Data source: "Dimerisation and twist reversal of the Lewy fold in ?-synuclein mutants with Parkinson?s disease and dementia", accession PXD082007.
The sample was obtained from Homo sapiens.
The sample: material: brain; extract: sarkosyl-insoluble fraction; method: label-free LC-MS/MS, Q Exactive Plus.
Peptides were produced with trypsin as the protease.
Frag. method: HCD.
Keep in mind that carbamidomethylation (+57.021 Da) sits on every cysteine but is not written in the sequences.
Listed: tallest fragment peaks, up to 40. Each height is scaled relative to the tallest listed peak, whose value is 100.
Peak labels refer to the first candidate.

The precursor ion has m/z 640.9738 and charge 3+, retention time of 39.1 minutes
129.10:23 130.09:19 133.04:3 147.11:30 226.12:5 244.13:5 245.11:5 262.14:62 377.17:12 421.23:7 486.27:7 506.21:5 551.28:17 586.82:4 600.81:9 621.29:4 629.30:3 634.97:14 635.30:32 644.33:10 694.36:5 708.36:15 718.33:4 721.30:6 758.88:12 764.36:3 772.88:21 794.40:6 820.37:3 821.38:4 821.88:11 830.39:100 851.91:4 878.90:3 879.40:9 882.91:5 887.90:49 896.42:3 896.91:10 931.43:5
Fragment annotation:
| m/z | ion |
|---|---|
| 147.11 | y1 |
| 262.14 | y2 |
| 377.17 | y3 |
| 506.21 | y4 |
| 721.30 | y6 |
| 820.37 | y7 |
| 718.33 | y12²⁺ |
| 882.91 | y15²⁺ |
| 486.27 | b4 |
| 421.23 | b7²⁺ |
| 551.28 | b9²⁺ |
| 600.81 | b10²⁺ |
| 644.33 | b11²⁺ |
| 708.36 | b12²⁺ |
| 772.88 | b13²⁺ |
| 830.39 | b14²⁺ |
| 887.90 | b15²⁺ |
| 129.10 | y1-H2O |
| 130.09 | y1-NH3 |
| 244.13 | y2-H2O |
| 245.11 | y2-NH3 |
| 764.36 | b13-NH3²⁺ |
| 821.38 | b14-H2O²⁺ |
| 821.88 | b14-NH3²⁺ |
| 878.90 | b15-H2O²⁺ |
| 879.40 | b15-NH3²⁺ |
| 634.97 | precursor-H2O³⁺ |
| 635.30 | precursor-NH3³⁺ |
Interpretation: RSLEQARMEVSQEDDK (near certain)
Modifications: none | Formula: C76H129N25O31S | Mass error: -0.6 ppm | Bonds covered: 10 of 15 | Protein match: Citron Rho-interacting kinase (CIT, O14578) | Protein's organism: Homo sapiens